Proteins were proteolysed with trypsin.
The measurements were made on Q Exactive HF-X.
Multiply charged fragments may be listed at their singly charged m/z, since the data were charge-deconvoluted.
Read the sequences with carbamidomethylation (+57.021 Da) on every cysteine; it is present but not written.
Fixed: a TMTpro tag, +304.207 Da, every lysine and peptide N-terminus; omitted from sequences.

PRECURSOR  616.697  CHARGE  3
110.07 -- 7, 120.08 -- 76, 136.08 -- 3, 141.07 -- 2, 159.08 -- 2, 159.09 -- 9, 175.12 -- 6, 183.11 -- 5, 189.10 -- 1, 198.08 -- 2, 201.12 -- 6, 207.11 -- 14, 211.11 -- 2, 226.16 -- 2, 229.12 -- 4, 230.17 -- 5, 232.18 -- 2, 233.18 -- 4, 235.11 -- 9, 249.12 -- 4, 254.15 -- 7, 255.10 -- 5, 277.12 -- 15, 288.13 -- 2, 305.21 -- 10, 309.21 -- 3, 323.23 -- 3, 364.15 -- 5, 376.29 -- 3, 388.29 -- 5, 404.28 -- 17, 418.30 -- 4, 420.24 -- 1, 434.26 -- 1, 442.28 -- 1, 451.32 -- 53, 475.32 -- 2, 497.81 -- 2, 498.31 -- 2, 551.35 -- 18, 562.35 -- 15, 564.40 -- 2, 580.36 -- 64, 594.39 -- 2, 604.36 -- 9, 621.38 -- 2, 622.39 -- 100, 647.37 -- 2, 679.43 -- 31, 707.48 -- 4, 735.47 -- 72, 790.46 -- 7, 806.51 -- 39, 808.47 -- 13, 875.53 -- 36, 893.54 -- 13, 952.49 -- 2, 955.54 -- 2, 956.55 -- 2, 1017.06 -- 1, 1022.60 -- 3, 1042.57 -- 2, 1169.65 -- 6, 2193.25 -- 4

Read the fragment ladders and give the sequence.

The precursor ion at m/z 616.697 carries charge 3+, so its neutral mass is 1847.069 Da.

The y ladder begins at 19.018 (water plus a proton) and is read from the C-terminus:
y1 451.32: +432.30 = K(+304.21)
y2 580.36: +129.04 = E
y3 679.43: +99.07 = V
y4 808.47: +129.04 = E
y5 955.54: +147.07 = F
y6 1042.57: +87.03 = S
End of the y ladder to MH+: 805.51 = a stretch of undetermined residues

The b ions, taken from the N-terminus, build up from a proton (1.007):
b1 404.28: +403.27 = V with the terminal +304.21
b2 551.35: +147.07 = F
b3 622.39: +71.04 = A
b4 735.47: +113.08 = L/I
b5 806.51: +71.04 = A
b6 893.54: +87.03 = S
b8 1169.65: +276.11 = perhaps E + F (order unknown)
Going from the last b ion to the whole peptide (MH+ minus water): 660.42 = a stretch of undetermined residues

The spectrum is assigned to VFALASFEVEK, calculated mass 1847.069 Da. The masses do not tell L from I, so that choice is not read from the ladders.

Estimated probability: 99%
What each peak is: [(120.08, "immonium F"), (141.07, "AS-H2O internal"), (159.08, "AS internal"), (201.12, "EV-CO internal"), (207.11, "SF-CO internal"), (211.11, "EV-H2O internal"), (226.16, "y1^2"), (229.12, "EV internal"), (235.11, "SF internal"), (249.12, "FE-CO internal"), (277.12, "FE internal"), (305.21, "whole tag"), (364.15, "SFE internal"), (376.29, "a1"), (404.28, "b1"), (451.32, "y1"), (551.35, "b2"), (562.35, "y2-H2O"), (580.36, "y2"), (594.39, "a3"), (622.39, "b3"), (679.43, "y3"), (707.48, "a4"), (735.47, "b4"), (790.46, "y4-H2O"), (806.51, "b5"), (808.47, "y4"), (875.53, "b6-H2O"), (893.54, "b6"), (955.54, "y5"), (956.55, "y5+i"), (1022.60, "b7-H2O"), (1042.57, "y6"), (1169.65, "b8")]